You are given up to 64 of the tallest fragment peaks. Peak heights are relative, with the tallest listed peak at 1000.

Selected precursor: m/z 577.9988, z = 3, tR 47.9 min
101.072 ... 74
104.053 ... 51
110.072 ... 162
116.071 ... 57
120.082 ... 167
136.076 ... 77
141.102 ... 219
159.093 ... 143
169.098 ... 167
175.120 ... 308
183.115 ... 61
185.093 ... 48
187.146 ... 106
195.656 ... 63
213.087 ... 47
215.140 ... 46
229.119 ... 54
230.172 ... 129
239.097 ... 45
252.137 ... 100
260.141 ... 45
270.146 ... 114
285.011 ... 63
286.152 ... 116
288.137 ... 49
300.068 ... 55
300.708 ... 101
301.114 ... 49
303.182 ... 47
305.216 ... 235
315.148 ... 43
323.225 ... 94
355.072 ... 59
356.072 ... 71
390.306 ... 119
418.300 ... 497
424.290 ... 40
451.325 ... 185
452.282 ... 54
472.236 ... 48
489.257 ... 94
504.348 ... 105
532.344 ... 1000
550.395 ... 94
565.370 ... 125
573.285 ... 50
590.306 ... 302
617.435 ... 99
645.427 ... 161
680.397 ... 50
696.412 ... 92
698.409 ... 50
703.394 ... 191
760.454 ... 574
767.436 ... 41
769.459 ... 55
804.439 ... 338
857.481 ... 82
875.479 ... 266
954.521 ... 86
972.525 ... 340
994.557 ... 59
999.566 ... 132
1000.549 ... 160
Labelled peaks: 175.120 is y1 +R, 303.182 is y2 +Q, 489.257 is y3 +W, 590.306 is y4 +T, 703.394 is y5 +I, 804.439 is y6 +T, 875.479 is y7 +A, 972.525 is y8 +P, 418.300 is b1 +[+304.2071]-L, 532.344 is b2 +N, 645.427 is b3 +I, 760.454 is b4 +D, 286.152 is y2-NH3, 472.236 is y3-NH3, 573.285 is y4-NH3, 954.521 is y8-H2O, 390.306 is a1, 504.348 is a2, 617.435 is a3, 141.102 is internal PA-CO, 169.098 is internal PA, 185.093 is internal DP-CO, 187.146 is internal TI-CO, 213.087 is internal DP, 215.140 is internal TI, 229.119 is internal ID, 252.137 is internal PAT-H2O, 260.141 is internal TW-CO, 270.146 is internal PAT, 288.137 is internal TW, 315.148 is internal WQ, 101.072 is imm. Q, 159.093 is imm. W, 305.216 is tag ion
Candidate sequences:
#1 [+304.2071]-LNIDPATITWQR, probability 0.99
Modifications: a TMTpro tag on the N-terminus
Formula: C72[13C]7H127N19[15N]2O22
Calculated mass: 1730.9640 Da
Mass error: +6.1 ppm
Intensity explained: 71%
From protein: Monofunctional C1-tetrahydrofolate synthase, mitochondrial (Mthfd1l, Q3V3R1)
Location: 563-574
Protein's organism: Mus musculus
Observed mass: 1730.975 Da
Order not fixed by the main ion series: none

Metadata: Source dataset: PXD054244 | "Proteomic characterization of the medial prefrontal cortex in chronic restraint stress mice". Sample source (organism): Mus musculus. Experimental condition: material: medial prefrontal cortex. enzyme=trypsin. Which instrument? Orbitrap Fusion Lumos.